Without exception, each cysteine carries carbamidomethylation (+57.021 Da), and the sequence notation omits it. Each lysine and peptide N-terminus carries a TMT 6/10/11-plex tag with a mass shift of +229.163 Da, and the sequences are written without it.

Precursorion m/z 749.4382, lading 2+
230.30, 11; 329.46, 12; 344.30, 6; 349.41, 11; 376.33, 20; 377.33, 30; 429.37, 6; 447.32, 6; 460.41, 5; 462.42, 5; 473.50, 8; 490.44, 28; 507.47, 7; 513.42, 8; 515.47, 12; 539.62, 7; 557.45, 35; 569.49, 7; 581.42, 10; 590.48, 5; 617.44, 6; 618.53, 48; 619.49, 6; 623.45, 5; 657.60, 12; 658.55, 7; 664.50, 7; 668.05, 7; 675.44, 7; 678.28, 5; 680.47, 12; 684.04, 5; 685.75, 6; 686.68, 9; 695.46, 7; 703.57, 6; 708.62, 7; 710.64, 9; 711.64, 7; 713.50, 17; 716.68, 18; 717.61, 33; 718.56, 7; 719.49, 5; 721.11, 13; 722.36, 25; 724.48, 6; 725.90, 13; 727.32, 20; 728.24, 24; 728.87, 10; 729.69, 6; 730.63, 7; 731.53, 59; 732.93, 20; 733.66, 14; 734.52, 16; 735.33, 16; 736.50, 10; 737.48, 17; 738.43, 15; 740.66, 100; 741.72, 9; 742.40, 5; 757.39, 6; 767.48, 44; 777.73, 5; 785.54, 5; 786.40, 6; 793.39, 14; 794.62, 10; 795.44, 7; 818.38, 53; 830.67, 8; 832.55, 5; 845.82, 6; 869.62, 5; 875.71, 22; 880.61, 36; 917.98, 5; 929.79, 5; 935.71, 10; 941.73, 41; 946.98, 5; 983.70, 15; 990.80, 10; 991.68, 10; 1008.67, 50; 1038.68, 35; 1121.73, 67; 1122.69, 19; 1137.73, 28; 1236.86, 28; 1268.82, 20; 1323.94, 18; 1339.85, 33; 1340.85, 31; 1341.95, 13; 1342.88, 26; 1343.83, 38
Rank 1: FLQISGYVVSR
Posterior probability: 0.99
Modifications: only the fixed ones | Elemental formula: C67[13C]4H113N16[15N]O18 | Calculated monoisotopic mass: 1496.8554 Da | Bond coverage: 10 of 10 | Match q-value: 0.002 | Source protein: Ryanodine receptor 2 (Ryr2, E9Q401) | Residues: 2894-2904 | Taxon: Mus musculus
Peaks accounted for:
344.30  y3-NH3
349.41  a1
377.33  b1
460.41  y4
462.42  a2
490.44  b2
590.48  a3
618.53  b3
619.49  b3 isotope
623.45  y5
680.47  y6
703.57  a4
713.50  b4-H2O
731.53  b4
740.66  p-H2O++
767.48  y7
875.71  b6
880.61  y8
1008.67  y9
1038.68  b7
1121.73  y10
1122.69  y10 isotope
1137.73  b8
1236.86  b9
1323.94  b10

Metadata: Taxon: Mus musculus. Proteins were cut into peptides with trypsin. Spectra were recorded on Orbitrap Fusion using CID fragmentation. Fragment tolerance: 0.5 m/z.